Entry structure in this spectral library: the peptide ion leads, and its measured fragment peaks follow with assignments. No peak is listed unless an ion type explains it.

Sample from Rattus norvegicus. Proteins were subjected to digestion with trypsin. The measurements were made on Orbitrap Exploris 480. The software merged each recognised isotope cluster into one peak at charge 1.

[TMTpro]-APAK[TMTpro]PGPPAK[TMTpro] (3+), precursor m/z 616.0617
1. m/z=305.214, I=31 [tag ion]
2. m/z=348.256, I=13 [a1]
3. m/z=376.251, I=54 [b1]
4. m/z=451.319, I=79 [y1]
5. m/z=488.824, I=39 [b4 2+]
6. m/z=544.338, I=7 [b3]
7. m/z=601.397, I=14 [y3-H2O]
8. m/z=619.408, I=16 [y3]
9. m/z=716.462, I=35 [y4]
10. m/z=773.483, I=15 [y5]
11. m/z=870.534, I=100 [y6]
12. m/z=1130.715, I=17 [b6]
13. m/z=1470.924, I=27 [y9]
Est. probability: 0.99